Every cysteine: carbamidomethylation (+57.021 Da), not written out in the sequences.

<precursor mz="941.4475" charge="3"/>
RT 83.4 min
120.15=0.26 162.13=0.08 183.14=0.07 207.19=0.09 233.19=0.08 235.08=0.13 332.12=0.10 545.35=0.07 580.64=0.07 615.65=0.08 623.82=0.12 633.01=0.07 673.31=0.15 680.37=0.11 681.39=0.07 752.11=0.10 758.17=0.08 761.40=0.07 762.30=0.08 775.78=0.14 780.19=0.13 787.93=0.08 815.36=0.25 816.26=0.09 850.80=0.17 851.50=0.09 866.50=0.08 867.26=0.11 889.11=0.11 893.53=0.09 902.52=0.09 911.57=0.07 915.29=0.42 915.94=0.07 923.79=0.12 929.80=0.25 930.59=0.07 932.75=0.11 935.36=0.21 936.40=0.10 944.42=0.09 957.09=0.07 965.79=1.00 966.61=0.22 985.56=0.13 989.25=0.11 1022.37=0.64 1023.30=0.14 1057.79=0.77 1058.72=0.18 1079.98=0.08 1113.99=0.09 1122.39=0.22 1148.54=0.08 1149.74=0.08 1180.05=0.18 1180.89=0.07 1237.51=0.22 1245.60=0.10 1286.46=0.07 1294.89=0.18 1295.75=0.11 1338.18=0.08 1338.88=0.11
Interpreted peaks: 673.31 y5 | 815.36 y7 | 985.56 y9 | 1148.54 y10 | 1245.60 y11 | 758.17 y13++ | 850.80 y15++ | 915.29 y16++ | 965.79 y17++ | 1022.37 y18++ | 1057.79 y19++ | 1122.39 y20++ | 1180.05 y21++ | 1237.51 y22++ | 1294.89 y23++ | 1338.18 y24++ | 235.08 b2 | 233.19 b4++ | 780.19 b7 | 332.12 b3-H2O | 762.30 b7-H2O | 207.19 a2 | 120.15 F immonium | 816.26 y7 M+1
Proposed peptide: FSDDDEALTEANRLPYGLAAYAYTR (99%)
PTMs: none
Protein: NAD-dependent succinate-semialdehyde dehydrogenase (KEC54_23575, A0AAX3WCX7)
Location: 391-415
Species: Methylorubrum extorquens
Precursor neutral mass: 2821.321 Da
Residues the ladder does not order: A11-N12, R13-L14, G17-L18, Y21-R25

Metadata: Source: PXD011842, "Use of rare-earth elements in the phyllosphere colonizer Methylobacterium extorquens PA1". The sample analysed here came from Methylorubrum extorquens PA1. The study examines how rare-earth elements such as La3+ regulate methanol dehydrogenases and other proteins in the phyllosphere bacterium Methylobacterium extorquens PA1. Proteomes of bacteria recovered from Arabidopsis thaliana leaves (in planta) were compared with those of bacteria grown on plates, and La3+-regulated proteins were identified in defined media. Conditions of this sample: strain: PA1; material: bacterial cells; setting: in planta (Arabidopsis thaliana phyllosphere). Peptides were generated by digestion with trypsin. Spectra were recorded on Orbitrap Fusion using HCD fragmentation. Expect fragment mass errors of up to 0.5 m/z.